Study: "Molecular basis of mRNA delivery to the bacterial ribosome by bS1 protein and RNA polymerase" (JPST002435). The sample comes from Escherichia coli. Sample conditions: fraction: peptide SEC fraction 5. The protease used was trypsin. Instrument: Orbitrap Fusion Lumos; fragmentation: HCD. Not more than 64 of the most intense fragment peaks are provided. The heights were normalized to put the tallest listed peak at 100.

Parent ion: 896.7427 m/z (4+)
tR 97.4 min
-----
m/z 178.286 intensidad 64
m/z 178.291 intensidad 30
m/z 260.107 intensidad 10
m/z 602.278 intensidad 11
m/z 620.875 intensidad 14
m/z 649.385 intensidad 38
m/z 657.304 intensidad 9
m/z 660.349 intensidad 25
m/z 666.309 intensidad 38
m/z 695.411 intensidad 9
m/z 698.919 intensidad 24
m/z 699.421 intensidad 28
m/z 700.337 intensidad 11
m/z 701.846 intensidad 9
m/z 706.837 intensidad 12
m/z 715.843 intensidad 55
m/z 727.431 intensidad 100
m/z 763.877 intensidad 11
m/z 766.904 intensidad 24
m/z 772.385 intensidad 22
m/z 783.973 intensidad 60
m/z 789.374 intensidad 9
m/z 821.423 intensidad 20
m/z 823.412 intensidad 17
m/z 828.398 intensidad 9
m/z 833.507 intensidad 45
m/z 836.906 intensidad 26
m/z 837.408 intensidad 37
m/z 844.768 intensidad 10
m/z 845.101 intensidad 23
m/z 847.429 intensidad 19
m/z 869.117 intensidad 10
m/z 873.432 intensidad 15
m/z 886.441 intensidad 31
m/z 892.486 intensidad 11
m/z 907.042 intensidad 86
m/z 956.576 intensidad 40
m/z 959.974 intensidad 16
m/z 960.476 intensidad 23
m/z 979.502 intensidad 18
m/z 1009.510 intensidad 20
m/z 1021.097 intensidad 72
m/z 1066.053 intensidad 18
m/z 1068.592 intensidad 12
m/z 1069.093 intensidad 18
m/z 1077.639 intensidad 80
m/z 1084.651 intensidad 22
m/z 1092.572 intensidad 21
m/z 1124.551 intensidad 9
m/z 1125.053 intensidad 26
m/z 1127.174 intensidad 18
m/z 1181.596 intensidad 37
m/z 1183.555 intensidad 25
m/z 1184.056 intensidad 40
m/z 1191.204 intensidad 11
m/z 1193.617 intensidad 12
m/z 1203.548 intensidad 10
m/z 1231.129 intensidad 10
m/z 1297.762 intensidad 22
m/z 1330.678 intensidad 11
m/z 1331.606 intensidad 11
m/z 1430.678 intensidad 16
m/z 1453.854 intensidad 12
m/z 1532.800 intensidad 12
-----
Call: VTHQM[+15.9949]LFNTDQVIEVFVIGVGGVGGALLEQLKR
Estimated confidence: very likely, 90%
Not ruled out: none
Elemental formula: C161H263N43O47S; Mass error: +5.1 ppm; Intensity explained: 67%; Bond coverage: 14 of 32; Protein: Bifunctional aspartokinase/homoserine dehydrogenase 1 (thrA, P00561); Location: 454-486; Neutral mass: 3582.942 Da; Stretches of unproven order: V1-F7, N8-D10, G22-V23, G24-R33
Peak assignments: b_10(2+) 602.278, y_12(2+) 620.875, y_13(2+) 649.385, b_11-H2O(2+) 657.304, b_11(2+) 666.309, y_14(2+) 698.919, y_14(2+) iso1 699.421, b_12-H2O(2+) 706.837, b_12(2+) 715.843, y_15(2+) 727.431, b_13-NH3(2+) 763.877, b_13(2+) 772.385, y_16(2+) 783.973, b_14-NH3(2+) 828.398, y_17(2+) 833.507, b_14(2+) 836.906, b_14(2+) iso1 837.408, b_7 873.432, b_15(2+) 886.441, precursor-NH3(4+) 892.486, y_18(2+) 907.042, y_19(2+) 956.576, b_16(2+) 959.974, b_16(2+) iso1 960.476, b_17(2+) 1009.510, y_20(2+) 1021.097, b_18(2+) 1066.053, y_21(2+) 1077.639, y_10 1084.651, y_22(2+) 1127.174, y_23(2+) 1191.204, b_10 1203.548, y_13 1297.762, b_11 1331.606, b_12 1430.678, y_15 1453.854